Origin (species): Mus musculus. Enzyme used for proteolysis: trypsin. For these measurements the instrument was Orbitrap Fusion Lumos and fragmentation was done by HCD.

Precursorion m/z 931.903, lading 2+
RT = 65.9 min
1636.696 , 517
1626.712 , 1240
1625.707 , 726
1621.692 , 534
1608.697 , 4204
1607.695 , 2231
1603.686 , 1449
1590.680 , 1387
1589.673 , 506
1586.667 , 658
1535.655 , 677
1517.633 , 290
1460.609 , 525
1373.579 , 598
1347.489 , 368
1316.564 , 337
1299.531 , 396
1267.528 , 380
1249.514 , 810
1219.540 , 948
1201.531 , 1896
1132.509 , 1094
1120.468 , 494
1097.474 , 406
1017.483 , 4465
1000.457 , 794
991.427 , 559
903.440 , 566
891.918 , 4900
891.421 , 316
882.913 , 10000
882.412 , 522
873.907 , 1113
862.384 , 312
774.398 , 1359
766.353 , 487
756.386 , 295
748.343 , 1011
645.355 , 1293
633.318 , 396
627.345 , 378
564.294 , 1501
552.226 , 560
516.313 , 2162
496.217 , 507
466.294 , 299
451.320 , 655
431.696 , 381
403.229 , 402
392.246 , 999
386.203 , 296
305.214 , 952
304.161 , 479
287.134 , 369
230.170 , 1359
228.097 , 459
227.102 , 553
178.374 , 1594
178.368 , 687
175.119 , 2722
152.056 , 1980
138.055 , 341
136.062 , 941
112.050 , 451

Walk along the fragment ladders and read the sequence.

A precursor at m/z 931.903 with charge 2+ means a neutral mass of 1861.791 Da.

y series (read from the C-terminus; start 19.018, water plus a proton):
y1 175.119: +156.101 = R
y2 304.161: +129.042 = E
y3 403.229: +99.068 = V
y4 516.313: +113.084 = L/I
y5 645.355: +129.042 = E
y6 774.398: +129.043 = E
y7 903.440: +129.042 = E
y8 1017.483: +114.043 = N
y9 1132.509: +115.026 = D
Last y ion to MH+: 730.29 = a stretch of undetermined residues

b ladder, read from the N-terminal end, beginning with a proton (1.007):
b1 392.246: +391.239 = S with the terminal +304.21
b3 564.294: +172.048 = a gap that may be D + G (this step gives no order)
b(n) 1347.489: +783.195 = a stretch of undetermined residues

Across the two ladders, b 564.294 to the complement of y 1132.509: 167.00 = S(+79.97)

Result: (+304.21)-S[172.048 Da]S(+79.97)DNEEELVER, incomplete where a mass is shown. Each L may be isoleucine.

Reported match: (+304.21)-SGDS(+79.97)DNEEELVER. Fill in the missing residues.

172.048 Da is GD, whose residues add up to 172.048.
Total: 1861.790 Da calculated, 1861.791 Da from the precursor.

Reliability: 0.99
Assignments:
| m/z | ion |
|---|---|
| 175.12 | y1 |
| 287.13 | y2-NH3 |
| 304.16 | y2 |
| 305.21 | intact tag |
| 386.20 | y3-NH3 |
| 392.25 | b1 |
| 403.23 | y3 |
| 516.31 | y4 |
| 564.29 | b3 |
| 627.35 | y5-H2O |
| 633.32 | b4-H3PO4 |
| 645.36 | y5 |
| 748.34 | b5-H3PO4 |
| 756.39 | y6-H2O |
| 774.40 | y6 |
| 862.38 | b6-H3PO4 |
| 882.91 | precursor-H3PO4^2+ |
| 903.44 | y7 |
| 991.43 | b7-H3PO4 |
| 1000.46 | y8-NH3 |
| 1017.48 | y8 |
| 1120.47 | b8-H3PO4 |
| 1132.51 | y9 |
| 1201.53 | y10-H3PO4 |
| 1249.51 | b9-H3PO4 |
| 1316.56 | y11-H3PO4 |
| 1347.49 | b9 |
| 1373.58 | y12-H3PO4 |